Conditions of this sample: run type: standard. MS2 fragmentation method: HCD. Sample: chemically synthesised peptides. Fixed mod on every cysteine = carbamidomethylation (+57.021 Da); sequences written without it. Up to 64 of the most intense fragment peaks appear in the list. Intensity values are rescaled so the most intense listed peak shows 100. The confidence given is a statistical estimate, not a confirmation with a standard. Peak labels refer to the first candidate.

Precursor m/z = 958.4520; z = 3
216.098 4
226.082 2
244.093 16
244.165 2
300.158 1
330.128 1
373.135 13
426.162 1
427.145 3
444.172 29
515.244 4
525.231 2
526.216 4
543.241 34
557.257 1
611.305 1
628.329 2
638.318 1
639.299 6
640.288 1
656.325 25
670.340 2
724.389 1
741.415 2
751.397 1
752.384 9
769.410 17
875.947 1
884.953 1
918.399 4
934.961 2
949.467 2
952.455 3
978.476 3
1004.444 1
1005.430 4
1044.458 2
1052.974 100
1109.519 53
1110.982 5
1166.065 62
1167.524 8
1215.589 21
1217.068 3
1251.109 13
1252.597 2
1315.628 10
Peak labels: {"a2": 216.098, "b2-H2O": 226.082, "b2": 244.093, "y2": 244.165, "int(EAV)": 300.158, "int(EEA)": 330.128, "b3": 373.135, "b4-H2O": 426.162, "b4-NH3": 427.145, "b4": 444.172, "a5": 515.244, "b5-H2O": 525.231, "b5-NH3": 526.216, "b5": 543.241, "a6": 628.329, "b6-H2O": 638.318, "b6-NH3": 639.299, "b6": 656.325, "a7": 741.415, "b7-H2O": 751.397, "b7-NH3": 752.384, "b7": 769.410, "y8": 918.399, "b16^2": 934.961, "precursor-H2O^3": 952.455, "b17^2": 978.476, "y17^2": 1004.444, "y9": 1005.430, "y18-NH3^2": 1044.458, "y18^2": 1052.974, "y19^2": 1109.519, "y20^2": 1166.065, "y21^2": 1215.589, "y22^2": 1251.109, "y23^2": 1315.628}
Call: NEEAVILPCTQTERNLSPSNSCEPK [0.90]
PTMs: only the fixed ones
Elemental formula: C117H193N35O45S2
Monoisotopic mass: 2872.3331 Da
Precursor mass error: +0.4 ppm
Backbone bonds with an ion: 10 of 24
Measured neutral mass: 2872.334 Da
Order not shown by the fragments: N1-E2, C9-L16, P18-E23, P24-K25